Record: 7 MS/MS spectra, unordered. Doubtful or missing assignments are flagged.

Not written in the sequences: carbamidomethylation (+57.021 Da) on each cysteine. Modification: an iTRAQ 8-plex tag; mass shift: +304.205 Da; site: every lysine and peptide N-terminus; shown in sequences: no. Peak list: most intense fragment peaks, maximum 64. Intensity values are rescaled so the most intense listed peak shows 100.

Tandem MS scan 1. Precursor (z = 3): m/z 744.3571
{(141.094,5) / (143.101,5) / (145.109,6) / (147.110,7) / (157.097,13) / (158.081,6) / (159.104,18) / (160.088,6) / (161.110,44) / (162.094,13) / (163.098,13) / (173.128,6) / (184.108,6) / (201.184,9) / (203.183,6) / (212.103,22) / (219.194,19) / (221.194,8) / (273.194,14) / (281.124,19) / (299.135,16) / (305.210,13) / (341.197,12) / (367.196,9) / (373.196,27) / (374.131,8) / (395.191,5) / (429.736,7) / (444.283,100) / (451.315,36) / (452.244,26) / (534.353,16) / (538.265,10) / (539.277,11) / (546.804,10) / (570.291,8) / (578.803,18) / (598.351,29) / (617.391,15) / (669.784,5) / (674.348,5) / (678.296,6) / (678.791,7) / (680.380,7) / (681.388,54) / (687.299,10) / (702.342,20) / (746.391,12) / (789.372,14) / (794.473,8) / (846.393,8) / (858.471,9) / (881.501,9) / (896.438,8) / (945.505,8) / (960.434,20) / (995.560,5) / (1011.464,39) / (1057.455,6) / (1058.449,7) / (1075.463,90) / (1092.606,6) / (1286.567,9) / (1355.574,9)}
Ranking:
  M(+15.99)SYSGNDPNSIM(+31.99)MK, 55%
  M(+15.99)SYSGNDPNSIMM(+31.99)K, 35%
Precursor neutral mass: 2230.049 Da
Labelled peaks (first sequence):
{(141.094,5) unknown / (143.101,5) unknown / (145.109,6) unknown / (147.110,7) unknown / (157.097,13) unknown / (158.081,6) unknown / (159.104,18) unknown / (160.088,6) unknown / (161.110,44) unknown / (162.094,13) unknown / (163.098,13) unknown / (173.128,6) unknown / (184.108,6) unknown / (201.184,9) unknown / (203.183,6) unknown / (212.103,22) unknown / (219.194,19) unknown / (221.194,8) unknown / (273.194,14) unknown / (281.124,19) internal PNS-H2O / (299.135,16) internal PNS / (305.210,13) whole tag / (341.197,12) unknown / (367.196,9) unknown / (373.196,27) y3^2 / (374.131,8) internal SGND / (395.191,5) unknown / (429.736,7) y4^2 / (444.283,100) unknown / (451.315,36) y1 / (452.244,26) b1 / (534.353,16) unknown / (538.265,10) unknown / (539.277,11) b2 / (546.804,10) unknown / (570.291,8) y7-NH3^2 / (578.803,18) y7^2 / (598.351,29) unknown / (617.391,15) unknown / (669.784,5) unknown / (674.348,5) a3 / (678.296,6) unknown / (678.791,7) unknown / (680.380,7) unknown / (681.388,54) unknown / (687.299,10) unknown / (702.342,20) b3 / (746.391,12) unknown / (789.372,14) b4 / (794.473,8) unknown / (846.393,8) b5 / (858.471,9) y4 / (881.501,9) unknown / (896.438,8) b6-CH4SO / (945.505,8) y5 / (960.434,20) b6 / (995.560,5) unknown / (1011.464,39) b7-CH4SO / (1057.455,6) b7-H2O / (1058.449,7) b7-NH3 / (1075.463,90) b7 / (1092.606,6) unknown / (1286.567,9) b9 / (1355.574,9) b10-H2O}

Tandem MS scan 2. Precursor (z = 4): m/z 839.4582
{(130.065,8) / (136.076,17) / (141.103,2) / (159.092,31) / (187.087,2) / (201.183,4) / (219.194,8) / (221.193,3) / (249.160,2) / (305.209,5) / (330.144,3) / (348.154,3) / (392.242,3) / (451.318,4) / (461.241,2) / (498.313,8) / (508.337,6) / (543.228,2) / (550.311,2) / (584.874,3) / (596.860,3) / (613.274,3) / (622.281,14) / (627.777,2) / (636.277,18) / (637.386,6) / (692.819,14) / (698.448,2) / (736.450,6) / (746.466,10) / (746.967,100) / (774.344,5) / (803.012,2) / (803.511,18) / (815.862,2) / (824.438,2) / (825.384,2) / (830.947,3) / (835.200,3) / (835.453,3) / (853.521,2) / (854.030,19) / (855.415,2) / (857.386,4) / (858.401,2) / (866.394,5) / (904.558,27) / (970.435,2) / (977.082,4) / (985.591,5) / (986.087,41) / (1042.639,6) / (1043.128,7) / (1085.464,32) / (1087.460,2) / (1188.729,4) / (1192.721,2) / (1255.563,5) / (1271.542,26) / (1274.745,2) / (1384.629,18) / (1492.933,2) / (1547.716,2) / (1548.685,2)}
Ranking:
  SGTSW(+31.99)DDWLYTTLPNLKVEGK, 85%
  none of these, 15%
Chemical formula: C131[13C]21H236N35[15N]3O46
Share of listed intensity explained: 71%
Precursor neutral mass: 3353.804 Da
Order taken from the database: G2-T3, S4-W5, N15-L16
Labelled peaks:
{(130.065,8) unknown / (136.076,17) Imm-Y / (141.103,2) unknown / (159.092,31) Imm-W / (187.087,2) unknown / (201.183,4) unknown / (219.194,8) unknown / (221.193,3) unknown / (249.160,2) unknown / (305.209,5) unknown / (330.144,3) unknown / (348.154,3) unknown / (392.242,3) b1 / (451.318,4) y1 / (461.241,2) unknown / (498.313,8) y8^3 / (508.337,6) y2 / (543.228,2) unknown / (550.311,2) b3 / (584.874,3) y5^2 / (596.860,3) unknown / (613.274,3) unknown / (622.281,14) unknown / (627.777,2) unknown / (636.277,18) unknown / (637.386,6) y3 / (692.819,14) unknown / (698.448,2) y7^2 / (736.450,6) y4 / (746.466,10) unknown / (746.967,100) y8^2 / (774.344,5) unknown / (803.012,2) unknown / (803.511,18) y9^2 / (815.862,2) unknown / (824.438,2) unknown / (825.384,2) unknown / (830.947,3) unknown / (835.200,3) precursor-NH3^4 / (835.453,3) precursor-NH3^4 M+1 / (853.521,2) unknown / (854.030,19) y10^2 / (855.415,2) b5 / (857.386,4) unknown / (858.401,2) unknown / (866.394,5) unknown / (904.558,27) y11^2 / (970.435,2) b6 / (977.082,4) y12-H2O^2 / (985.591,5) internal PNLKVE / (986.087,41) y12^2 / (1042.639,6) y13^2 / (1043.128,7) unknown / (1085.464,32) b7 / (1087.460,2) unknown / (1188.729,4) unknown / (1192.721,2) unknown / (1255.563,5) unknown / (1271.542,26) b8 / (1274.745,2) unknown / (1384.629,18) b9 / (1492.933,2) y8 / (1547.716,2) b10 / (1548.685,2) unknown}

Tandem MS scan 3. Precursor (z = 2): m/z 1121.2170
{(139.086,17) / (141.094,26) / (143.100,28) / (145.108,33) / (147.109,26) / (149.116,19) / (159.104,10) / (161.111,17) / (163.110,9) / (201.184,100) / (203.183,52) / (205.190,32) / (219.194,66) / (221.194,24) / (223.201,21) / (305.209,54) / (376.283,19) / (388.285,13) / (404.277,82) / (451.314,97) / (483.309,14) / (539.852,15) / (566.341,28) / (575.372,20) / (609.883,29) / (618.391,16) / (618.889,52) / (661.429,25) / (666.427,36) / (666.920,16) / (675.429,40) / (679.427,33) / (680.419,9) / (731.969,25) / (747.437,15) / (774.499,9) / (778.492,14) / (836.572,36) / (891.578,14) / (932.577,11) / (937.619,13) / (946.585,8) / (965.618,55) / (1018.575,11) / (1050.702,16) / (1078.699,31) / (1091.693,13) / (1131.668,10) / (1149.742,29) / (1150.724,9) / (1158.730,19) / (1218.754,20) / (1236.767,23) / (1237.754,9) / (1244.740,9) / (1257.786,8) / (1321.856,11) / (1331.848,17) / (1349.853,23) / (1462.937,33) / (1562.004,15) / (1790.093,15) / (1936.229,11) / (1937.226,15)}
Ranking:
  VKEIASLLVLDK isolated at M+1, 99%
Chemical formula: C82[13C]21H182N23[15N]3O27
Share of listed intensity explained: 55%
Precursor neutral mass: 2240.419 Da (M+1 peak)
Order taken from the database: none
Labelled peaks:
{(139.086,17) unknown / (141.094,26) unknown / (143.100,28) unknown / (145.108,33) unknown / (147.109,26) unknown / (149.116,19) unknown / (159.104,10) unknown / (161.111,17) unknown / (163.110,9) unknown / (201.184,100) unknown / (203.183,52) unknown / (205.190,32) unknown / (219.194,66) unknown / (221.194,24) unknown / (223.201,21) unknown / (305.209,54) whole tag / (376.283,19) a1 / (388.285,13) unknown / (404.277,82) b1 / (451.314,97) y1 / (483.309,14) unknown / (539.852,15) unknown / (566.341,28) y2 / (575.372,20) unknown / (609.883,29) b6-H2O^2 / (618.391,16) unknown / (618.889,52) b6^2 / (661.429,25) unknown / (666.427,36) b7-H2O^2 / (666.920,16) b7-NH3^2 / (675.429,40) b7^2 / (679.427,33) y3 / (680.419,9) unknown / (731.969,25) b8^2 / (747.437,15) unknown / (774.499,9) unknown / (778.492,14) y4 / (836.572,36) b2 / (891.578,14) y5 / (932.577,11) unknown / (937.619,13) a3 / (946.585,8) unknown / (965.618,55) b3 / (1018.575,11) unknown / (1050.702,16) a4 / (1078.699,31) b4 / (1091.693,13) y7 / (1131.668,10) unknown / (1149.742,29) b5 / (1150.724,9) unknown / (1158.730,19) unknown / (1218.754,20) b6-H2O / (1236.767,23) b6 / (1237.754,9) unknown / (1244.740,9) unknown / (1257.786,8) y9-H2O / (1321.856,11) a7 / (1331.848,17) b7-H2O / (1349.853,23) b7 / (1462.937,33) b8 / (1562.004,15) b9 / (1790.093,15) b11 / (1936.229,11) unknown / (1937.226,15) unknown}

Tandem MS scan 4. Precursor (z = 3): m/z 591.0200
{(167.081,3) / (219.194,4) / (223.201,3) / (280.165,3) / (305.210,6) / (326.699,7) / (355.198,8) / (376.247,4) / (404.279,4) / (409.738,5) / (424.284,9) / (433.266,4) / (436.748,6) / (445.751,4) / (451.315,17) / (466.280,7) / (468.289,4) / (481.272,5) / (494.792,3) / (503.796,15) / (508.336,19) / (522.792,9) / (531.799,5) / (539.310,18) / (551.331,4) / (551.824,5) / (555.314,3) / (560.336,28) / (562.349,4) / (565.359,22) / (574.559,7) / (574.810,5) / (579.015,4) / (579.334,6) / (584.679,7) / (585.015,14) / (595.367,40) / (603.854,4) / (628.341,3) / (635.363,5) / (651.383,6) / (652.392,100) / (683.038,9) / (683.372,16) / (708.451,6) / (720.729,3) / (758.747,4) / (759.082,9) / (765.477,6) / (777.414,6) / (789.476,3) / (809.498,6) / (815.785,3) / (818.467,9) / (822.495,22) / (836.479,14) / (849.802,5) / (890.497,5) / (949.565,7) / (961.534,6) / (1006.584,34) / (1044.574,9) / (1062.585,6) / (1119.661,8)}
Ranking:
  QWGTLATISGK isolated at M+1, 99%
Chemical formula: C66[13C]14H132N20[15N]2O22
Share of listed intensity explained: 24%
Precursor neutral mass: 1770.038 Da (M+1 peak)
Order taken from the database: W2-T4
Labelled peaks:
{(167.081,3) unknown / (219.194,4) unknown / (223.201,3) unknown / (280.165,3) unknown / (305.210,6) whole tag / (326.699,7) unknown / (355.198,8) unknown / (376.247,4) unknown / (404.279,4) unknown / (409.738,5) unknown / (424.284,9) unknown / (433.266,4) b1 / (436.748,6) unknown / (445.751,4) unknown / (451.315,17) y1 / (466.280,7) unknown / (468.289,4) unknown / (481.272,5) unknown / (494.792,3) unknown / (503.796,15) unknown / (508.336,19) y2 / (522.792,9) unknown / (531.799,5) unknown / (539.310,18) unknown / (551.331,4) unknown / (551.824,5) unknown / (555.314,3) unknown / (560.336,28) unknown / (562.349,4) unknown / (565.359,22) unknown / (574.559,7) unknown / (574.810,5) unknown / (579.015,4) unknown / (579.334,6) unknown / (584.679,7) precursor-H2O^3 / (585.015,14) precursor-H2O^3 M+1 / (595.367,40) y3 / (603.854,4) unknown / (628.341,3) unknown / (635.363,5) unknown / (651.383,6) unknown / (652.392,100) unknown / (683.038,9) unknown / (683.372,16) unknown / (708.451,6) y4 / (720.729,3) unknown / (758.747,4) unknown / (759.082,9) unknown / (765.477,6) unknown / (777.414,6) b4 / (789.476,3) unknown / (809.498,6) y5 / (815.785,3) unknown / (818.467,9) unknown / (822.495,22) unknown / (836.479,14) unknown / (849.802,5) unknown / (890.497,5) b5 / (949.565,7) unknown / (961.534,6) b6 / (1006.584,34) unknown / (1044.574,9) b7-H2O / (1062.585,6) b7 / (1119.661,8) unknown}

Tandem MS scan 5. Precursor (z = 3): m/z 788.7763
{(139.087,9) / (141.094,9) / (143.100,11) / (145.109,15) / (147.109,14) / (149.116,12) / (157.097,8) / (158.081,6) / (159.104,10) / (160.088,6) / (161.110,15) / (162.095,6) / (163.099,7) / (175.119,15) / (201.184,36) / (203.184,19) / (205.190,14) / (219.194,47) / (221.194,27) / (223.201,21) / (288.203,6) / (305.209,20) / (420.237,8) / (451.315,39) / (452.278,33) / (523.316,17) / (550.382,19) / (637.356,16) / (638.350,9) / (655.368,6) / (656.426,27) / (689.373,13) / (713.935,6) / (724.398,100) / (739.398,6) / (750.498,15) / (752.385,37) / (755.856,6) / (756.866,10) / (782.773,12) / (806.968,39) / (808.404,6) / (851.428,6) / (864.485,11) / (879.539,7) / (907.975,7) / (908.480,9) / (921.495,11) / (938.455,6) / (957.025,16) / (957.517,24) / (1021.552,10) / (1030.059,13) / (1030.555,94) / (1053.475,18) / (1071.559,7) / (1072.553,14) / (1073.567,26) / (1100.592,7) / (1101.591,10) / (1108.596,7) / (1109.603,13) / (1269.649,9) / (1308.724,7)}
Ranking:
  FANN(+0.98)GEDKESLVK, 99%
Chemical formula: C83[13C]21H170N25[15N]3O33
Share of listed intensity explained: 37%
Precursor neutral mass: 2363.307 Da
Order taken from the database: G5-E6
Labelled peaks:
{(139.087,9) unknown / (141.094,9) unknown / (143.100,11) unknown / (145.109,15) unknown / (147.109,14) unknown / (149.116,12) unknown / (157.097,8) unknown / (158.081,6) unknown / (159.104,10) unknown / (160.088,6) unknown / (161.110,15) unknown / (162.095,6) unknown / (163.099,7) unknown / (175.119,15) unknown / (201.184,36) unknown / (203.184,19) unknown / (205.190,14) unknown / (219.194,47) unknown / (221.194,27) unknown / (223.201,21) unknown / (288.203,6) unknown / (305.209,20) whole tag / (420.237,8) unknown / (451.315,39) y1 / (452.278,33) b1 / (523.316,17) b2 / (550.382,19) y2 / (637.356,16) b3 / (638.350,9) y12^3 / (655.368,6) unknown / (656.426,27) y6^2 / (689.373,13) unknown / (713.935,6) y7^2 / (724.398,100) unknown / (739.398,6) unknown / (750.498,15) y4 / (752.385,37) b4 / (755.856,6) unknown / (756.866,10) unknown / (782.773,12) precursor-H2O^3 / (806.968,39) y9^2 / (808.404,6) unknown / (851.428,6) b10^2 / (864.485,11) y10^2 / (879.539,7) y5 / (907.975,7) b11^2 / (908.480,9) b11^2 M+1 / (921.495,11) y11^2 / (938.455,6) b6 / (957.025,16) y12^2 / (957.517,24) b12^2 / (1021.552,10) unknown / (1030.059,13) unknown / (1030.555,94) unknown / (1053.475,18) b7 / (1071.559,7) unknown / (1072.553,14) unknown / (1073.567,26) unknown / (1100.592,7) unknown / (1101.591,10) unknown / (1108.596,7) unknown / (1109.603,13) unknown / (1269.649,9) unknown / (1308.724,7) unknown}

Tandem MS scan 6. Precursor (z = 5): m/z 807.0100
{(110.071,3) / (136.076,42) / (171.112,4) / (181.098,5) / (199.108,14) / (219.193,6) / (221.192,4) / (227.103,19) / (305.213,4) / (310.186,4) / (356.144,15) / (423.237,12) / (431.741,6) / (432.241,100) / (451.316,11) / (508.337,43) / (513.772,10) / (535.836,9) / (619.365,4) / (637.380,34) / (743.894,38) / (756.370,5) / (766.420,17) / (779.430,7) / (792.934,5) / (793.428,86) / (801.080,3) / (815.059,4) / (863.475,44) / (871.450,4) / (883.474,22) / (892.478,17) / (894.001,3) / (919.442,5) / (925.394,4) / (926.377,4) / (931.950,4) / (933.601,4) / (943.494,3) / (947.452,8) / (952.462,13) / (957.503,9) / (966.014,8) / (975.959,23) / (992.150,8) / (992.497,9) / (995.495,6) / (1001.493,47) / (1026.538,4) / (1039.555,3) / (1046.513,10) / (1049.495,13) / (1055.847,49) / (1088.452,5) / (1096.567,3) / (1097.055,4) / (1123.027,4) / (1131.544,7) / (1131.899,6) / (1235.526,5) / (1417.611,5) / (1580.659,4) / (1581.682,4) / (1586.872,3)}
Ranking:
  LAAFLLHGEDDVPTFFGGPANHDEFYPEEGK isolated at M+3, 99%
Chemical formula: C172[13C]14H267N43[15N]2O55
Share of listed intensity explained: 83%
Precursor neutral mass: 4030.014 Da (M+3 peak)
Order taken from the database: L1-L6, G8-D11, P13-T14, P19-E24
Labelled peaks:
{(110.071,3) Imm-H / (136.076,42) Imm-Y / (171.112,4) internal PT-CO / (181.098,5) internal PT-H2O / (199.108,14) internal PT / (219.193,6) unknown / (221.192,4) unknown / (227.103,19) internal PE / (305.213,4) whole tag / (310.186,4) y3-H2O^2 / (356.144,15) internal PEE / (423.237,12) y5-H2O^2 / (431.741,6) unknown / (432.241,100) y5^2 / (451.316,11) y1 / (508.337,43) y2 / (513.772,10) y6^2 / (535.836,9) b7^2 / (619.365,4) y3-H2O / (637.380,34) y3 / (743.894,38) b11^2 / (756.370,5) unknown / (766.420,17) y4 / (779.430,7) unknown / (792.934,5) unknown / (793.428,86) b12^2 / (801.080,3) unknown / (815.059,4) y19^3 / (863.475,44) y5 / (871.450,4) unknown / (883.474,22) b14-H2O^2 / (892.478,17) b14^2 / (894.001,3) unknown / (919.442,5) unknown / (925.394,4) unknown / (926.377,4) unknown / (931.950,4) unknown / (933.601,4) b6 / (943.494,3) unknown / (947.452,8) y14^2 / (952.462,13) b24^3 / (957.503,9) unknown / (966.014,8) b15^2 / (975.959,23) y15^2 / (992.150,8) unknown / (992.497,9) unknown / (995.495,6) unknown / (1001.493,47) b25^3 / (1026.538,4) y6 / (1039.555,3) b16^2 / (1046.513,10) unknown / (1049.495,13) y16^2 / (1055.847,49) b26^3 / (1088.452,5) unknown / (1096.567,3) b18^2 / (1097.055,4) unknown / (1123.027,4) y17^2 / (1131.544,7) unknown / (1131.899,6) unknown / (1235.526,5) unknown / (1417.611,5) unknown / (1580.659,4) unknown / (1581.682,4) unknown / (1586.872,3) unknown}

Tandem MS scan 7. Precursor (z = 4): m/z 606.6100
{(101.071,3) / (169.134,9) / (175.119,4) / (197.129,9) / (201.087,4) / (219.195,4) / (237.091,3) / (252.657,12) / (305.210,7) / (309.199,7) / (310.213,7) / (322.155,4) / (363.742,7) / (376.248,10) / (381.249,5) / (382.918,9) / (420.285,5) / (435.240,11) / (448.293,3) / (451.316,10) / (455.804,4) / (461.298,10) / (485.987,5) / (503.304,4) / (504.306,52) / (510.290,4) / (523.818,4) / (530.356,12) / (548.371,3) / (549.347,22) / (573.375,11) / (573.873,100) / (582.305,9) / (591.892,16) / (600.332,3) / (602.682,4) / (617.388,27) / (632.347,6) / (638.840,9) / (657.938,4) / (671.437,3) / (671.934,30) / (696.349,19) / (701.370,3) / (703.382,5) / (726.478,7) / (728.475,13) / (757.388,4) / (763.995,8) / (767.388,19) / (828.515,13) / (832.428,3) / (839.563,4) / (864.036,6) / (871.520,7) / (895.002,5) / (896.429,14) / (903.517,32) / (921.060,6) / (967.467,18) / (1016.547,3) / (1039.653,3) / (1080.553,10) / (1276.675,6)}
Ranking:
  AQIPKPVLAEANFLM(+15.99)R isolated at M+1, 99%
Chemical formula: C96[13C]14H184N28[15N]2O28S
Share of listed intensity explained: 76%
Precursor neutral mass: 2422.411 Da (M+1 peak)
Order taken from the database: P4-K5, P6-V7
Labelled peaks:
{(101.071,3) Imm-Q / (169.134,9) internal PV-CO / (175.119,4) y1 / (197.129,9) internal PV / (201.087,4) internal AE / (219.195,4) unknown / (237.091,3) unknown / (252.657,12) unknown / (305.210,7) whole tag / (309.199,7) unknown / (310.213,7) internal PVL / (322.155,4) y2 / (363.742,7) unknown / (376.248,10) b1 / (381.249,5) internal PVLA / (382.918,9) unknown / (420.285,5) unknown / (435.240,11) y3 / (448.293,3) unknown / (451.316,10) unknown / (455.804,4) unknown / (461.298,10) unknown / (485.987,5) unknown / (503.304,4) unknown / (504.306,52) b2 / (510.290,4) internal PVLAE / (523.818,4) unknown / (530.356,12) internal PK / (548.371,3) unknown / (549.347,22) unknown / (573.375,11) unknown / (573.873,100) b5^2 / (582.305,9) y4 / (591.892,16) unknown / (600.332,3) unknown / (602.682,4) y13^3 / (617.388,27) b3 / (632.347,6) y5-CH4SO / (638.840,9) y11^2 / (657.938,4) unknown / (671.437,3) unknown / (671.934,30) b7^2 / (696.349,19) y5 / (701.370,3) unknown / (703.382,5) unknown / (726.478,7) internal PKPV / (728.475,13) b8^2 / (757.388,4) unknown / (763.995,8) b9^2 / (767.388,19) y6 / (828.515,13) b10^2 / (832.428,3) y7-CH4SO / (839.563,4) internal PKPVL / (864.036,6) b11^2 / (871.520,7) y13-CH4SO^2 / (895.002,5) y13-NH3^2 / (896.429,14) y7 / (903.517,32) y13^2 / (921.060,6) b12^2 / (967.467,18) y8 / (1016.547,3) y9-CH4SO / (1039.653,3) unknown / (1080.553,10) y9 / (1276.675,6) y11}

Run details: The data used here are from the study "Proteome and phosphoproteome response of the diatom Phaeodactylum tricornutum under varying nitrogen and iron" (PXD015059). This one is from Phaeodactylum tricornutum. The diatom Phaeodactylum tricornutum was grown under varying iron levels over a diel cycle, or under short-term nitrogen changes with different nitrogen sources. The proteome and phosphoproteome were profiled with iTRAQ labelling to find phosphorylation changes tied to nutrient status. Cleaved with trypsin. Note that the instrument was LTQ Orbitrap Velos.